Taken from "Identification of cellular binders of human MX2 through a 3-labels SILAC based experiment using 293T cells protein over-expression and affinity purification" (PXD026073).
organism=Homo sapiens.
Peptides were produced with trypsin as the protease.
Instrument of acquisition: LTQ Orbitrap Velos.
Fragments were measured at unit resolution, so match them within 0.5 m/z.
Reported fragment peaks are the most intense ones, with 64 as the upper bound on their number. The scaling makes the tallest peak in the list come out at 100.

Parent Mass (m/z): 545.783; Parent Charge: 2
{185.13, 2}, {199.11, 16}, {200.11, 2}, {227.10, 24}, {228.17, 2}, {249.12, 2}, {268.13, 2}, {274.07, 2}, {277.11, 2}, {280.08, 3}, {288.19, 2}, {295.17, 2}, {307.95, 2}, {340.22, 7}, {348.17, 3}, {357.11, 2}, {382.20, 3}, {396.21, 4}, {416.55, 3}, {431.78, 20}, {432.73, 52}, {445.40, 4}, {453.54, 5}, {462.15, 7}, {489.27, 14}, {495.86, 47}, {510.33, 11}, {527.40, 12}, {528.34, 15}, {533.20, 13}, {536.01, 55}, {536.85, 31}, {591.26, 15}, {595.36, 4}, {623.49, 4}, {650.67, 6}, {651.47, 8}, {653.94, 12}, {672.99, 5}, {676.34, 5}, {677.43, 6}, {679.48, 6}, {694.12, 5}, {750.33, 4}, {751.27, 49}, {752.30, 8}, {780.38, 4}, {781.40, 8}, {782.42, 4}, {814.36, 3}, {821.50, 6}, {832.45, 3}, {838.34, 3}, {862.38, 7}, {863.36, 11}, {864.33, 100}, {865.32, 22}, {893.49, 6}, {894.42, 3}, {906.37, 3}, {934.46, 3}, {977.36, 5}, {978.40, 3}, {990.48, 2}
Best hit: ILLC[Carbamidomethyl]ENYR[Label:13C(6)15N(4)]
Estimated probability: 0.99
Modifications: carbamidomethylation on C4 and a heavy SILAC label on R8
Explained intensity: 47%
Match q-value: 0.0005
Organism: Homo sapiens
Order not fixed by the main ion series: none
Peak identities: y1 (185.13); a2 (199.11); b2 (227.10); b3 (340.22); y2 (348.17); y6(2+) (432.73); y3 (462.15); y7(2+) (489.27); y4 (591.26); y5 (751.27); y5+i (752.30); y6 (864.33); y6+i (865.32); b7 (906.37); y7 (977.36); y7+i (978.40)